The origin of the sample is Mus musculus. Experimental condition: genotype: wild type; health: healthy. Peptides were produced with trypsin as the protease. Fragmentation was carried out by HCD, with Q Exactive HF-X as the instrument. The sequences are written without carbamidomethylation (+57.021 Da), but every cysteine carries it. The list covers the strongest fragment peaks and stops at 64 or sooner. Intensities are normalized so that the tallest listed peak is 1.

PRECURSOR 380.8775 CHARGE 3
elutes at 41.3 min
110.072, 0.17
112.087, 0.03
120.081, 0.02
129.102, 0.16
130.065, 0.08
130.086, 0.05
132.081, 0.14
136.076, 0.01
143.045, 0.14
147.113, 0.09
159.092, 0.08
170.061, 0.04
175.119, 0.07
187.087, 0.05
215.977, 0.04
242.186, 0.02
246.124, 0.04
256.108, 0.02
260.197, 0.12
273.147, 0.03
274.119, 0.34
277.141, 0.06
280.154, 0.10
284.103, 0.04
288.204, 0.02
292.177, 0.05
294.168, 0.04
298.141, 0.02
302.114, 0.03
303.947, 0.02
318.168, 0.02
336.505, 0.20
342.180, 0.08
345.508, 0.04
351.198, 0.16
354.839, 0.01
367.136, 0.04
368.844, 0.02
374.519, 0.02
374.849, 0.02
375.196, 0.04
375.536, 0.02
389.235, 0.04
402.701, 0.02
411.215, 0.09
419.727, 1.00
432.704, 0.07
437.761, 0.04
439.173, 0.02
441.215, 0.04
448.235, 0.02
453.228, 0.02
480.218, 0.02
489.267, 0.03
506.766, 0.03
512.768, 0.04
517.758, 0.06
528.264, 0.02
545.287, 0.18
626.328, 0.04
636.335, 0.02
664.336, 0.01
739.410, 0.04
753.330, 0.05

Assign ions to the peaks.
147.11 y1+ | 260.20 y2+ | 489.27 y4+ | 626.33 y5+ | 739.41 y6+ | 506.77 y8++ | 441.22 b7++ | 129.10 y1-H2O+ | 130.09 y1-NH3+ | 242.19 y2-H2O+ | 318.17 b5-NH3++ | 432.70 b7-NH3++ | 110.07 immonium H | 159.09 immonium W

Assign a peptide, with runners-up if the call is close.
  KSWLHNDLK (prob. 0.99)

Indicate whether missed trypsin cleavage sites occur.
1, namely after K1.